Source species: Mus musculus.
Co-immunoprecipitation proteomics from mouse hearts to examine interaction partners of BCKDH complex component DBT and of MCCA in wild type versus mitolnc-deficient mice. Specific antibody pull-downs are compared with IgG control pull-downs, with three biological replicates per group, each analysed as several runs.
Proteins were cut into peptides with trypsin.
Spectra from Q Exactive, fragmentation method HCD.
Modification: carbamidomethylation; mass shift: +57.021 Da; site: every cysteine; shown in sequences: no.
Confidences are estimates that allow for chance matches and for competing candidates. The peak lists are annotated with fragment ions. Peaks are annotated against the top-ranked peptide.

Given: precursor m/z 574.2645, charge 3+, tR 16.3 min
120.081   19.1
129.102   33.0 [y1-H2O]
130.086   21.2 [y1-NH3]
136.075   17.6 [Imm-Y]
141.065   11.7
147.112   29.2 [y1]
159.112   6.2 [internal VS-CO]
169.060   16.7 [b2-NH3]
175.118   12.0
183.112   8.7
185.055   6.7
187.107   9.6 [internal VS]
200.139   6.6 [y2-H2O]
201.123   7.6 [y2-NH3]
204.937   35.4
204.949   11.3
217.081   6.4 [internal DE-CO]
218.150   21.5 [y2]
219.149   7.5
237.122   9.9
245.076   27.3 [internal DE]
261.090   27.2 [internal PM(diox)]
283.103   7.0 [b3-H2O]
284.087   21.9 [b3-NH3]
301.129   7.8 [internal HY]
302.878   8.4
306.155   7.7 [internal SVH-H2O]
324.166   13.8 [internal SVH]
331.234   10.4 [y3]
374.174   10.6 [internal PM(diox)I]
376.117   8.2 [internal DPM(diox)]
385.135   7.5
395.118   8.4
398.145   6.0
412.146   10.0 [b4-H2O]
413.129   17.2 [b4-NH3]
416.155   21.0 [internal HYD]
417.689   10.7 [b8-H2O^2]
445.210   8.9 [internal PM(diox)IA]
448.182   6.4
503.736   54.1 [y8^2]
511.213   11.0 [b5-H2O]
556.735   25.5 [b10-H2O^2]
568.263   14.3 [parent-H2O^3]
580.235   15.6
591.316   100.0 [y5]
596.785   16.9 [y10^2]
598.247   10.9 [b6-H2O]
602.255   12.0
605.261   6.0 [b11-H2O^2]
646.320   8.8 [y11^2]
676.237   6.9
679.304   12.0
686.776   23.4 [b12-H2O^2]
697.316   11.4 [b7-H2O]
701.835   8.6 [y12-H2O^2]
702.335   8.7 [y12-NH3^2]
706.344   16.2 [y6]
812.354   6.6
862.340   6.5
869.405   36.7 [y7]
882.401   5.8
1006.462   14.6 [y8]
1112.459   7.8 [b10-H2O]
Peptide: QGDEVSVHYDPM(diox)IAK (0.85)
Error: -3.3 ppm
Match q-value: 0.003
Source protein: Methylcrotonoyl-CoA carboxylase subunit alpha, mitochondrial (Mccc1, Q99MR8)
Residues: 418-432
Species: Mus musculus
Order not fixed by the main ion series: Q1-E4, S6-V7, P11-M12